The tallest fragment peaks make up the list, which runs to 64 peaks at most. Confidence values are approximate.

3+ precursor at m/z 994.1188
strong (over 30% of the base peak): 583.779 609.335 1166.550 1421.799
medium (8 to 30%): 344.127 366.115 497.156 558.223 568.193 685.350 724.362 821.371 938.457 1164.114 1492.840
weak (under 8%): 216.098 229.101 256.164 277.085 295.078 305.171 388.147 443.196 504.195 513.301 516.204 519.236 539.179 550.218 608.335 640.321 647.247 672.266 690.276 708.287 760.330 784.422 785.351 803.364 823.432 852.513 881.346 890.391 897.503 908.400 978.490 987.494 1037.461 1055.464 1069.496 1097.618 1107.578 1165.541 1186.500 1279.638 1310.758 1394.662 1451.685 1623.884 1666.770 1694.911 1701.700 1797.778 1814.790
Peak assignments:
256.164 y2
609.335 y5
305.171 y5^2
724.362 y6
823.432 y7
938.457 y8
1069.496 y9
1166.550 y10
583.779 y10^2
1279.638 y11
640.321 y11^2
1394.662 y12
1451.685 y13
1666.770 y15
277.085 b2
550.218 b5
708.287 b7
821.371 b8
908.400 b9
1055.464 b10
1701.700 b16
1814.790 b17
690.276 b7-H2O
803.364 b8-H2O
890.391 b9-H2O
1037.461 b10-H2O
1797.778 b17-NH3
216.098 int QS
229.101 int PM
344.127 int PMD
388.147 int SQGD
443.196 int PMDV
558.223 int PMDVD
Sequences that fit: {"M[+15.9949]ETTASALSFMQSQGDIPMDVDPQQAR[+10.0083]": "almost certain"}
Modifications: oxidation on M1 and a heavy SILAC label on R27
Elemental formula: C116[13C]6H196N30[15N]4O46S3
Theoretical neutral mass: 2979.3288 Da
Species: Drosophila melanogaster
Neutral mass: 2979.335 Da
Residues whose order the peaks leave open: M1-E2, T3-A5, S6-A7, M11-Q12, S13-Q14, P23-Q25, A26-R27

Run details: Sample source (organism): Drosophila melanogaster. The study asks how the E3 ubiquitin ligase Hakai contributes to the m6A mRNA methyltransferase complex in Drosophila S2R+ cells. Proteome analyses compared Hakai-depleted cells with lacZ dsRNA control cells using SILAC forward and reverse label swaps, and label-free proteomes were acquired for control knockdowns. Experimental condition: strain: S2R+; material: cells; silac mix: Hakai knockdown (heavy) vs lacZ control knockdown (light), forward. The proteins underwent trypsin digestion. Precursors were fragmented using HCD; instrument: Q Exactive Plus.